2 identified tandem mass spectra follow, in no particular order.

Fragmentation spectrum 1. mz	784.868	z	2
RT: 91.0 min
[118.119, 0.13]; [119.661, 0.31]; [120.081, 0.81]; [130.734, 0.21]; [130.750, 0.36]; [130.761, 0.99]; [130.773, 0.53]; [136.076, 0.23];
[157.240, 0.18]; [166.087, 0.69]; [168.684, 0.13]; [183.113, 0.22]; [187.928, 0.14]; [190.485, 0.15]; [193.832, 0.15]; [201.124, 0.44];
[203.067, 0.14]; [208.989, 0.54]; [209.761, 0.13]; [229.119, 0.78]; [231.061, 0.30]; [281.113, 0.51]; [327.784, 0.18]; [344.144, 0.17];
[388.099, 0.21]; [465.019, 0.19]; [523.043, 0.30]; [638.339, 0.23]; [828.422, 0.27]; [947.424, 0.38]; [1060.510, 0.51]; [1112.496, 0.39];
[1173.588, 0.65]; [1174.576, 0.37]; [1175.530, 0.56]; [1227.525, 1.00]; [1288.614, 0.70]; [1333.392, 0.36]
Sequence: LDIDNTRMTLDDF
Certainty: 99%
Also possible: nothing close
From protein: Keratin, type I cytoskeletal 9 (KRT9, P35527)
Matched peaks: 120.081 -> immonium F, 166.087 -> y1, 201.124 -> a2, 203.067 -> int. DD-CO, 229.119 -> b2, 231.061 -> int. DD, 281.113 -> y2, 344.144 -> int. DID, 828.422 -> b7, 1060.510 -> b9, 1112.496 -> y9, 1173.588 -> b10, 1227.525 -> y10, 1288.614 -> b11

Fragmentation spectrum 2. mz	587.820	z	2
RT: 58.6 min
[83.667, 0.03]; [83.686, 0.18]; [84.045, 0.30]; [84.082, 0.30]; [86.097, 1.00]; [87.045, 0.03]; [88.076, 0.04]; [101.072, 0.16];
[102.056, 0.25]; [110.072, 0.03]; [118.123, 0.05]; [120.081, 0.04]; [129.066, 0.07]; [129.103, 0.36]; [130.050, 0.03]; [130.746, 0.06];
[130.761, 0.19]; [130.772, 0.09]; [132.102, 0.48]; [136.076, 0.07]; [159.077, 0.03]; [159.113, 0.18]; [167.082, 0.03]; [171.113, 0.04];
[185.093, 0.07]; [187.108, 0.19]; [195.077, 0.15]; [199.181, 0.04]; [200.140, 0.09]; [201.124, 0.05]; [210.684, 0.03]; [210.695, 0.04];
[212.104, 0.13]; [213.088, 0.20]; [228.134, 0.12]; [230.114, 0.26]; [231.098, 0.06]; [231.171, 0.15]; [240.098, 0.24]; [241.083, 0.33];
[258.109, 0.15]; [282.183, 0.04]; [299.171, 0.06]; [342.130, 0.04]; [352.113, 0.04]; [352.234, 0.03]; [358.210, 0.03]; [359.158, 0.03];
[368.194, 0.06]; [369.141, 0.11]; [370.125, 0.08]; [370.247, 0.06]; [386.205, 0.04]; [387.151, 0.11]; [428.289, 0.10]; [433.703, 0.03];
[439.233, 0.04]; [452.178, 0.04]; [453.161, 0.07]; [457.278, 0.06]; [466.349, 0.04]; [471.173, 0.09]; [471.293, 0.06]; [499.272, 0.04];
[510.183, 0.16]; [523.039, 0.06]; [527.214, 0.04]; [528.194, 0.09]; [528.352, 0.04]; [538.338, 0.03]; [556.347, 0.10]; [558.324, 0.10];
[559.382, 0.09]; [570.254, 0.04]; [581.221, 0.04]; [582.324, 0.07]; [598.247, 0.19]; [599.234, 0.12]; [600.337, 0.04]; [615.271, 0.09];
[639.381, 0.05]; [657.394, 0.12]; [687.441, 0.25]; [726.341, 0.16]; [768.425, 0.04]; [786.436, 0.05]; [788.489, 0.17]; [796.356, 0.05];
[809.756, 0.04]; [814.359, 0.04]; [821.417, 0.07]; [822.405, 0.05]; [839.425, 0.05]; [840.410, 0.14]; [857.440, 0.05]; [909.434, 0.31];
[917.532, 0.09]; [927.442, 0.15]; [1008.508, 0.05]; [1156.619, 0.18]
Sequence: QEETGAKISVL
Certainty: 99%
Also possible: nothing close
From protein: KH domain-containing, RNA-binding, signal transduction-associated protein 1 (KHDRBS1, Q07666)
Matched peaks: 84.045 -> immonium E-H2O, 84.082 -> immonium K-NH3, 86.097 -> immonium L/I, 101.072 -> a1, 102.056 -> immonium E, 129.066 -> int. GA, 132.102 -> y1, 159.077 -> int. TG, 159.113 -> int. SV-CO, 187.108 -> int. SV, 200.140 -> int. AK, 201.124 -> int. IS, 213.088 -> int. ET-H2O, 230.114 -> a2, 231.098 -> int. ET, 231.171 -> y2, 240.098 -> b2-H2O, 241.083 -> b2-NH3, 258.109 -> b2, 358.210 -> int. TGAK, 359.158 -> a3, 369.141 -> b3-H2O, 370.125 -> b3-NH3, 370.247 -> int. GAKI, 387.151 -> b3, 428.289 -> int. KISV, 471.173 -> b4-NH3, 527.214 -> b5-H2O, 528.194 -> b5-NH3, 559.382 -> y5, 598.247 -> b6-H2O, 599.234 -> b6-NH3, 687.441 -> y7, 726.341 -> b7-H2O, 788.489 -> y8, 839.425 -> b8-H2O, 840.410 -> b8-NH3, 857.440 -> b8, 917.532 -> y9, 927.442 -> b9-NH3

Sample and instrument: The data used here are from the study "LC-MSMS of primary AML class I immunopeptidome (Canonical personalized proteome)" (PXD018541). Taxonomy: Homo sapiens. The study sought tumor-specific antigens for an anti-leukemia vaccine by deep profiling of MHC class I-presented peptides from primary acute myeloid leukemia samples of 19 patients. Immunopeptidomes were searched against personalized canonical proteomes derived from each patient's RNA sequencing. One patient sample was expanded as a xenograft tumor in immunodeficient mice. The sample: material: leukemic blasts; clinical group: acute myeloid leukemia; extract: MHC class I peptides. The workflow contained no protease digestion step. Spectra were acquired on Q Exactive HF.